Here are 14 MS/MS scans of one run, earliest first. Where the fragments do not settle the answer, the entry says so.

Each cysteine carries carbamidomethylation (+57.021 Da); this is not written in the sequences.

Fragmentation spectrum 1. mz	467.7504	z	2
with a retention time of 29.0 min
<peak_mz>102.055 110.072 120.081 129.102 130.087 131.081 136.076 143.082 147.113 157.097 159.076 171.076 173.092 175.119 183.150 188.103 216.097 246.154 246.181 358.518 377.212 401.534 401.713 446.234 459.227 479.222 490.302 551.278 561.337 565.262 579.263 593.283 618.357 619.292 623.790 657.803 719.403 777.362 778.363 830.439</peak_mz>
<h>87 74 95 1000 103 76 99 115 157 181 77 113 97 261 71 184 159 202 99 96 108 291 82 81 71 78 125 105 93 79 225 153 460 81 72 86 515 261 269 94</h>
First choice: NTTGALTTR
Conf.: 0.99
Calculated monoisotopic mass: 933.4880 Da | Protein match: ATP-dependent translocase ABCB1 (Abcb1a, P21447) | Observed mass: 933.486 Da
Explained peaks: 719.403 -> y7; 618.357 -> y6; 175.119 -> y1; 188.103 -> a2; 216.097 -> b2; 490.302 -> y4; 377.212 -> y3; 561.337 -> y5

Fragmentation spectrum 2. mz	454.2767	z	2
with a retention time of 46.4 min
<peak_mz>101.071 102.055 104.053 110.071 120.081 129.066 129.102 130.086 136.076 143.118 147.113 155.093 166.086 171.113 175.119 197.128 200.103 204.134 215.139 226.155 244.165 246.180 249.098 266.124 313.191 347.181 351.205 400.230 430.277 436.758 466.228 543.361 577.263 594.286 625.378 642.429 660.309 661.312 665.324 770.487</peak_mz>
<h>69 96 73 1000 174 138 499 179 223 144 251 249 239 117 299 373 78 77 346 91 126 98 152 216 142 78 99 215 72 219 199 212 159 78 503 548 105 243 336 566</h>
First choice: HQVLAALR
Conf.: 0.99
Calculated monoisotopic mass: 906.5399 Da | Protein match: Regulator of MON1-CCZ1 complex (Rmc1, Q8VC42) | Observed mass: 906.539 Da
Explained peaks: 110.071 -> imm. H; 770.487 -> y7; 642.429 -> y6; 175.119 -> y1; 266.124 -> b2; 543.361 -> y5; 249.098 -> b2-NH3; 347.181 -> b3-H2O; 430.277 -> y4; 101.071 -> imm. Q

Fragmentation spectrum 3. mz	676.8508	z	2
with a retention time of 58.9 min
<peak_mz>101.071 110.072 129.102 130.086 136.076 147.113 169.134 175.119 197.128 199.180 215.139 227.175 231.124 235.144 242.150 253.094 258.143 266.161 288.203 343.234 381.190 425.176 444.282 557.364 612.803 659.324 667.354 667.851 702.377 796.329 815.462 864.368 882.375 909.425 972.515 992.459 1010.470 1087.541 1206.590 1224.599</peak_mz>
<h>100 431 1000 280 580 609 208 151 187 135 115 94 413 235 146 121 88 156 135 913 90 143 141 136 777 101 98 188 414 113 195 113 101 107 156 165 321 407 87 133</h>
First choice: KHDNWDLTPVK
Conf.: 0.99
Calculated monoisotopic mass: 1351.6884 Da | Protein match: Serum paraoxonase/lactonase 3 (Pon3, Q62087) | Observed mass: 1351.687 Da
Explained peaks: 129.102 -> y1-H2O; 343.234 -> y3; 612.803 -> y10++; 147.113 -> y1; 110.072 -> imm. H; 1087.541 -> y9; 1010.470 -> b8; 130.086 -> y1-NH3; 169.134 -> internal-PV-CO; 667.851 -> parent-H2O++; 197.128 -> internal-PV; 992.459 -> b8-H2O; 266.161 -> b2; 972.515 -> y8; 444.282 -> y4; 557.364 -> y5; 1224.599 -> y10; 253.094 -> internal-HD; 215.139 -> internal-LT; 909.425 -> b7; 381.190 -> b3; 1206.590 -> b10

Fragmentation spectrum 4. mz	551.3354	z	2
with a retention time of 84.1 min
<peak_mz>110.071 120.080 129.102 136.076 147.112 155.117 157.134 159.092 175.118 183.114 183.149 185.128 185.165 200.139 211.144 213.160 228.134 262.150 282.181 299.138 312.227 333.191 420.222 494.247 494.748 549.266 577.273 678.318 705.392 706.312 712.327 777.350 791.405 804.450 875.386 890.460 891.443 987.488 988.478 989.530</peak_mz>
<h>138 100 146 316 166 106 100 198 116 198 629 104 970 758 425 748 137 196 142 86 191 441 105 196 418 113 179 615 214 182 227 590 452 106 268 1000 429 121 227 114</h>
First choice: IAIVSVSGSLR
Conf.: 0.90
Calculated monoisotopic mass: 1100.6554 Da | Protein match: Receptor-type tyrosine-protein phosphatase beta (Ptprb, B2RU80) | Observed mass: 1100.656 Da
Explained peaks: 705.392 -> y7; 175.118 -> y1; 804.450 -> y8; 185.128 -> b2; 157.134 -> a2
Looks chimeric with: IVVLGSNSWK, 2+, precursor 551.82. Ions: 147.112 -> y1; 213.160 -> b2; 312.227 -> b3; 333.191 -> y2; 420.222 -> y3; 678.318 -> y6; 791.405 -> y7

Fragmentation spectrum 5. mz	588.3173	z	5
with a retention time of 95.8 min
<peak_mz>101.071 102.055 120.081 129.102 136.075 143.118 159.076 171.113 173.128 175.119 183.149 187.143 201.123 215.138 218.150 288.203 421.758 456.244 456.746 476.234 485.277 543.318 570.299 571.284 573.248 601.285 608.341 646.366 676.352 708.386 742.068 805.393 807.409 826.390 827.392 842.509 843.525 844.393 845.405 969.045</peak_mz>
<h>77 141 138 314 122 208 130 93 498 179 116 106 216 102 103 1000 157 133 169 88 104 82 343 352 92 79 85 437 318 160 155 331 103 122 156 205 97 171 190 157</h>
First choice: TVGIDDLTGEPLIQREDDKPETVIKR
Conf.: 0.90
Calculated monoisotopic mass: 2936.5455 Da | Protein match: GTP:AMP phosphotransferase AK3, mitochondrial (Ak3, Q9WTP7) | Observed mass: 2936.550 Da
Explained peaks: 173.128 -> a2; 646.366 -> y16+++; 201.123 -> b2; 842.509 -> y7; 175.119 -> y1; 708.386 -> y18+++; 969.045 -> y16++; 421.758 -> y7++; 742.068 -> y19+++; 102.055 -> imm. E; 456.244 -> internal-KPET; 543.318 -> y9++; 601.285 -> b6; 101.071 -> imm. Q
Looks chimeric with: KVDDDLGTIESLEEAK, 3+, precursor 587.96. Ions: 218.150 -> y2; 476.234 -> y4; 573.248 -> b5; 676.352 -> y6; 805.393 -> y7

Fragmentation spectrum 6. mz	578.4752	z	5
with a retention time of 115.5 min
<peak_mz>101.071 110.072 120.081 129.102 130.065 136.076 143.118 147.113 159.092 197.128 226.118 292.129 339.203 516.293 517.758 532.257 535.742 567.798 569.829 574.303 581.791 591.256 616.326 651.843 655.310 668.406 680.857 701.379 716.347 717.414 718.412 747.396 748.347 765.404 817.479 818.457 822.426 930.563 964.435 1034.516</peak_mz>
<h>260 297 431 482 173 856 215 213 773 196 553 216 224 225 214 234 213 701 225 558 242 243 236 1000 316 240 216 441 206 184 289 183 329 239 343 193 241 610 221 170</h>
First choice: YQKPEEYDQLVWM(ox)VVGHQGDHWK
Conf.: 0.90
Calculated monoisotopic mass: 2887.3388 Da | Protein match: Neuropilin-1 (Nrp1, P97333) | Observed mass: 2887.340 Da
Explained peaks: 136.076 -> imm. Y; 159.092 -> imm. W; 129.102 -> y1-H2O; 748.347 -> y12++; 655.310 -> y11++; 110.072 -> imm. H; 101.071 -> imm. Q; 591.256 -> b9++; 581.791 -> y10++; 532.257 -> y9++; 964.435 -> y8; 292.129 -> b2; 147.113 -> y1; 716.347 -> y12-CH4SO++

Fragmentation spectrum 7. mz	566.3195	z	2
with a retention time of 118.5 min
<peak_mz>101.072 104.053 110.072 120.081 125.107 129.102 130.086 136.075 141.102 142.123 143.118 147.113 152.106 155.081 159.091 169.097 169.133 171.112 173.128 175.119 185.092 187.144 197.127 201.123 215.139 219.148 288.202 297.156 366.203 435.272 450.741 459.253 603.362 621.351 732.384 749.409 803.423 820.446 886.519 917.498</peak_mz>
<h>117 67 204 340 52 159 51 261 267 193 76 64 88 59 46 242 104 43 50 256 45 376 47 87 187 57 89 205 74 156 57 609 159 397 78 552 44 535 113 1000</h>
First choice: LTPAQWFLR
Conf.: 0.99
Calculated monoisotopic mass: 1130.6237 Da | Observed mass: 1130.624 Da
Explained peaks: 917.498 -> y7; 459.253 -> y7++; 749.409 -> y5; 820.446 -> y6; 621.351 -> y4; 187.144 -> a2; 120.081 -> imm. F; 141.102 -> internal-PA-CO; 175.119 -> y1; 169.097 -> internal-PA; 297.156 -> internal-PAQ; 215.139 -> b2; 435.272 -> y3; 101.072 -> imm. Q; 288.202 -> y2; 732.384 -> y5-NH3; 450.741 -> y7-NH3++; 197.127 -> b2-H2O; 159.091 -> imm. W; 803.423 -> y6-NH3

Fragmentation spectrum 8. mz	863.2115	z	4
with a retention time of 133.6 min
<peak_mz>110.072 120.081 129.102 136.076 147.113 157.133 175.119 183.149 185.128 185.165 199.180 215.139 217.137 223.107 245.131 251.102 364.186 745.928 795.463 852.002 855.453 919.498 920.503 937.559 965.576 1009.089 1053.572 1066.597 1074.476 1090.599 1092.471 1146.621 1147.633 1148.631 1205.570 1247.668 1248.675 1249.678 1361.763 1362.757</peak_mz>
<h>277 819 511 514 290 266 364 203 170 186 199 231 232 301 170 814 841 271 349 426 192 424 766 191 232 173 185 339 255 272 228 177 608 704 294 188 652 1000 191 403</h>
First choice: MLEGPHYYTILDSGGIIVAIEHSNRPINVIK
Conf.: 0.90
Calculated monoisotopic mass: 3448.8177 Da | Protein match: Sortilin (Sort1, Q6PHU5) | Observed mass: 3448.817 Da
Explained peaks: 136.076 -> imm. Y; 129.102 -> y1-H2O; 852.002 -> y15++; 795.463 -> y14++; 1066.597 -> y20++; 1205.570 -> b10; 147.113 -> y1; 110.072 -> imm. H; 745.928 -> y13++; 1074.476 -> b9-H2O; 965.576 -> y18++; 217.137 -> a2; 1092.471 -> b9; 1009.089 -> y19++; 245.131 -> b2

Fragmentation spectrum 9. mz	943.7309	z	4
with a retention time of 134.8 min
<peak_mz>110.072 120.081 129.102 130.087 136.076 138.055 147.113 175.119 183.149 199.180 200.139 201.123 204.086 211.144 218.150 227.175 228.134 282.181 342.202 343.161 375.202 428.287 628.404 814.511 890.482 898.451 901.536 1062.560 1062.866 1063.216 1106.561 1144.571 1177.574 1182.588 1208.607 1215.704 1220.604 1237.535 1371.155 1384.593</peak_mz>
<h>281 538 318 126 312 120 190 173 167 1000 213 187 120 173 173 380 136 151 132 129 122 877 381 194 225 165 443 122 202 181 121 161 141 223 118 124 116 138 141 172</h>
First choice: LLDNMAEFFRPTEQDLQHGNSINSLSSVSLPLAK
Conf.: 0.90
Calculated monoisotopic mass: 3770.8938 Da | Protein match: Peroxisomal biogenesis factor 3 (Pex3, Q9QXY9) | Observed mass: 3770.894 Da
Explained peaks: 199.180 -> a2; 428.287 -> y4; 120.081 -> imm. F; 901.536 -> y9; 628.404 -> y6; 227.175 -> b2; 129.102 -> y1-H2O; 110.072 -> imm. H; 1182.588 -> y32+++; 200.139 -> y2-H2O; 814.511 -> y8; 147.113 -> y1; 201.123 -> y2-NH3; 211.144 -> internal-LP; 218.150 -> y2; 183.149 -> internal-LP-CO; 282.181 -> internal-PLA; 1371.155 -> b24-NH3++; 228.134 -> internal-IN; 342.202 -> b3; 343.161 -> internal-LDN; 130.087 -> y1-NH3; 1215.704 -> y12; 1062.560 -> y29+++

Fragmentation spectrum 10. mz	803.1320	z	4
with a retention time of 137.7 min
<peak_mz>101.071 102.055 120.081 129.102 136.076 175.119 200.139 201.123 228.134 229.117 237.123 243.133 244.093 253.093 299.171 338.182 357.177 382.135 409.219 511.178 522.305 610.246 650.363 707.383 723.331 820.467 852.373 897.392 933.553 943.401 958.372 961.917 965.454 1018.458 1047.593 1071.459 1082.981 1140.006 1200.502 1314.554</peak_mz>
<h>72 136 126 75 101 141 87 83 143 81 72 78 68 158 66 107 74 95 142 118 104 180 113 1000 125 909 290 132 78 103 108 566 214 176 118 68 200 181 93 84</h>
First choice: VQLDLAEIDLSQGAAQWYDLMDDRDKGGS
Conf.: 0.60
Other candidates: something unlisted, probability 0.40
Observed mass: 3208.499 Da
Explained peaks: 228.134 -> b2; 102.055 -> imm. E; 136.076 -> imm. Y; 200.139 -> a2; 101.071 -> imm. Q

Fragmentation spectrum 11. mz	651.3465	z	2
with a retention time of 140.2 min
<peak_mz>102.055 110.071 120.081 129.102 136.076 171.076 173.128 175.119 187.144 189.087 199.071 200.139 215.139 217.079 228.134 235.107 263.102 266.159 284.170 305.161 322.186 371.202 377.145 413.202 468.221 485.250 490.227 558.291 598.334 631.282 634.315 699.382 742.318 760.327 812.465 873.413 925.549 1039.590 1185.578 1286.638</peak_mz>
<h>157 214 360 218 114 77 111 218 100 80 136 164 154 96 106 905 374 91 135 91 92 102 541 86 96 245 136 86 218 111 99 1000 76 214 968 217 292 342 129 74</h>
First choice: DFNLLTLYFR
Conf.: 0.99
Calculated monoisotopic mass: 1300.6816 Da | Protein match: Adenylate cyclase type 4 (Adcy4, Q91WF3) | Observed mass: 1300.678 Da
Explained peaks: 699.382 -> y5; 812.465 -> y6; 235.107 -> a2; 377.145 -> b3; 263.102 -> b2; 120.081 -> imm. F; 1039.590 -> y8; 925.549 -> y7; 485.250 -> y3; 175.119 -> y1; 598.334 -> y4; 200.139 -> internal-NL-CO; 215.139 -> internal-LT; 490.227 -> b4; 136.076 -> imm. Y; 228.134 -> internal-NL; 187.144 -> internal-LT-CO; 468.221 -> y3-NH3; 322.186 -> y2; 305.161 -> y2-NH3
Looks chimeric with: ESLTGVDVLREEASEILEEMSHK, 4+, precursor 651.07. Ions: 284.170 -> y2; 371.202 -> y3; 631.282 -> y5; 760.327 -> y6; 873.413 -> y7

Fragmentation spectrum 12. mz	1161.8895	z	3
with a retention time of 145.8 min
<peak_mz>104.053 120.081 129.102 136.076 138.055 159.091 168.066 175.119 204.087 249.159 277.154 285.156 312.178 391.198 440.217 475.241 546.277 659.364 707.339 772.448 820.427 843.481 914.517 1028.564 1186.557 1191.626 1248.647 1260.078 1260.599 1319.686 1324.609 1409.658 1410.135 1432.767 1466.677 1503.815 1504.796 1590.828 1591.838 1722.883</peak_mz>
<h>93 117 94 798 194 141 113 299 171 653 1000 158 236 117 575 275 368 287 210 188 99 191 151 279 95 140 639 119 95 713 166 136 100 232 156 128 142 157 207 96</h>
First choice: LYYLNGIEFAASCMEMSAIAGYNAALLAYHR
Conf.: 0.99
Calculated monoisotopic mass: 3482.6461 Da | Protein match: Prenylcysteine oxidase 1 (Pcyox1, Q9CQF9) | Observed mass: 3482.647 Da
Explained peaks: 277.154 -> b2; 136.076 -> imm. Y; 1319.686 -> y12; 249.159 -> a2; 1248.647 -> y11; 440.217 -> b3; 546.277 -> y4; 175.119 -> y1; 659.364 -> y5; 1028.564 -> y9; 475.241 -> y3; 312.178 -> y2; 1432.767 -> y13; 707.339 -> b6-NH3; 1591.838 -> y15 iso1; 843.481 -> y7; 772.448 -> y6; 285.156 -> internal-LNG; 1590.828 -> y15; 914.517 -> y8; 1191.626 -> y10; 1503.815 -> y14; 120.081 -> imm. F; 391.198 -> internal-YLN; 820.427 -> b7-NH3; 104.053 -> imm. M

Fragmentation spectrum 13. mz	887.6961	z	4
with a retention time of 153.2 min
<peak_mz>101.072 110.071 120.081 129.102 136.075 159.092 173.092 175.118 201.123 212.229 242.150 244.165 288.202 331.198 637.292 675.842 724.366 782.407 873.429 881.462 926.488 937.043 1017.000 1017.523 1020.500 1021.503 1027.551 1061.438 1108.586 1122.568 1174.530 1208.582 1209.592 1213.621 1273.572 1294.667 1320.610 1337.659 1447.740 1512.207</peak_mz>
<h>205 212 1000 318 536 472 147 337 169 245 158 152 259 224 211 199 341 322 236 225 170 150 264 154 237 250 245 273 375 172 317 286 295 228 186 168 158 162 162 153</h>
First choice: DHYFTSYFLVLLEMILDPHWTSVVFYSPK
Conf.: 0.90
Calculated monoisotopic mass: 3546.7574 Da | Protein match: Serum paraoxonase/lactonase 3 (Pon3, Q62087) | Observed mass: 3546.755 Da
Explained peaks: 120.081 -> imm. F; 136.075 -> imm. Y; 159.092 -> imm. W; 724.366 -> y12++; 129.102 -> y1-H2O; 1174.530 -> b9; 1061.438 -> b8; 1027.551 -> y9; 1213.621 -> y10; 331.198 -> y3; 110.071 -> imm. H; 637.292 -> b10++; 675.842 -> y11++; 1273.572 -> b10; 926.488 -> y8; 1447.740 -> y12; 244.165 -> y2

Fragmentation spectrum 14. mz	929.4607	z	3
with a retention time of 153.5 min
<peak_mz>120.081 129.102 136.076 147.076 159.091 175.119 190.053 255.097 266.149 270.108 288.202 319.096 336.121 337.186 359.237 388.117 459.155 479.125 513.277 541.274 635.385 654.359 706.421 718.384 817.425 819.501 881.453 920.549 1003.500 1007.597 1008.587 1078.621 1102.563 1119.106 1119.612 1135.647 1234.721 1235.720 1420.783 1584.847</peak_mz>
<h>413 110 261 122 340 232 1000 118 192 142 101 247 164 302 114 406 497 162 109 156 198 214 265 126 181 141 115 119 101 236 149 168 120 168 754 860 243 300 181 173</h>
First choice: (ac)-M(ox)ECAPPAAGFLYWVGASTIAYLALR
Conf.: 0.99
Calculated monoisotopic mass: 2785.3608 Da | Observed mass: 2785.360 Da
Explained peaks: 190.053 -> b1; 1135.647 -> y11; 120.081 -> imm. F; 159.091 -> imm. W; 337.186 -> internal-APPA; 1235.720 -> y12 iso1; 706.421 -> y6; 136.076 -> imm. Y; 319.096 -> b2; 1234.721 -> y12; 1007.597 -> y9; 175.119 -> y1; 635.385 -> y5; 266.149 -> internal-APP; 1420.783 -> y13; 1078.621 -> y10; 1119.106 -> y21++; 479.125 -> b3; 541.274 -> internal-PPAAGF; 819.501 -> y7; 920.549 -> y8; 255.097 -> b2-CH4SO; 359.237 -> y3; 288.202 -> y2

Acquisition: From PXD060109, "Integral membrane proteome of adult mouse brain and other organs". The material is from Mus musculus. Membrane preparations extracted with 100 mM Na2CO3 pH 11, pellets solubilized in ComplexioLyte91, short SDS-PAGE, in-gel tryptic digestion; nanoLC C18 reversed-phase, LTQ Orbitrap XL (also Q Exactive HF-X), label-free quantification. Sample details: genotype: wild type; material: lung; extract: integral membrane fraction (carbonate-extracted); time: adult. Peptides were generated by digestion with trypsin.